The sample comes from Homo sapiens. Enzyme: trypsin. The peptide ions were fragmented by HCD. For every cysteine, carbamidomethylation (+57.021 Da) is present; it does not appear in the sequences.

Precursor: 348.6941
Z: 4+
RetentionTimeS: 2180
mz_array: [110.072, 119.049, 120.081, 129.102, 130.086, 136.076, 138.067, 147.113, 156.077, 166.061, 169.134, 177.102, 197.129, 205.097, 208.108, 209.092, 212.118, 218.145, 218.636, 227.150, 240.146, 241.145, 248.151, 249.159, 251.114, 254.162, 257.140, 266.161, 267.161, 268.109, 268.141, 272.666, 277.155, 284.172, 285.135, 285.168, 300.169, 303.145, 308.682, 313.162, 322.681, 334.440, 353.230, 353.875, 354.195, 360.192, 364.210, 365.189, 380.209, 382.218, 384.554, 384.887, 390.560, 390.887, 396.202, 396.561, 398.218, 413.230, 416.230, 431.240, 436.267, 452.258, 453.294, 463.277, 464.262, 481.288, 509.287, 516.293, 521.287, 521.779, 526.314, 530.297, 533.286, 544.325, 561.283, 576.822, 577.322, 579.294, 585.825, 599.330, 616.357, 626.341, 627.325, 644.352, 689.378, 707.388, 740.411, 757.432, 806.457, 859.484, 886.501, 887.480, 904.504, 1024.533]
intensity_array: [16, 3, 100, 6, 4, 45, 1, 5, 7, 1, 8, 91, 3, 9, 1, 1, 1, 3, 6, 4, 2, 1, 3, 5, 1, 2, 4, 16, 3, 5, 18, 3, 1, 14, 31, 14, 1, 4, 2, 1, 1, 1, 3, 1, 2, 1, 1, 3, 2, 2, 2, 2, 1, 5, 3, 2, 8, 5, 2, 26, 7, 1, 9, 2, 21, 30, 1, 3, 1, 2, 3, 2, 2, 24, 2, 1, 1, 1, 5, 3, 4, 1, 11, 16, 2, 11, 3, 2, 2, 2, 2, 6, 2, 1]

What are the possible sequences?
GFQRPVYLFHK (99%)

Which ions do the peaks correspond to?
120.081 imm F, 177.102 a2, 136.076 imm Y, 285.135 internal-FH, 481.288 internal-QRPV, 431.240 y3, 544.325 y4, 266.161 y2-H2O, 110.072 imm H, 284.172 y2, 285.168 internal-QR, 707.388 y5, 205.097 b2, 398.218 internal-LFH, 169.134 internal-PV-CO, 129.102 y1-H2O, 585.825 y9-NH3^2, 413.230 y3-H2O, 147.113 y1, 249.159 internal-YL-CO, 130.086 y1-NH3, 257.140 internal-FH-CO, 526.314 y4-H2O, 272.666 y4^2, 197.129 internal-PV, 353.230 internal-RPV, 516.293 internal-RPVY, 354.195 y5^2, 561.283 internal-YLFH, 396.561 y9^3, 254.162 internal-RP, 382.218 internal-QRP, 806.457 y6, 360.192 internal-PVY, 452.258 y7^2, 277.155 internal-YL, 353.875 y8^3, 334.440 y10^4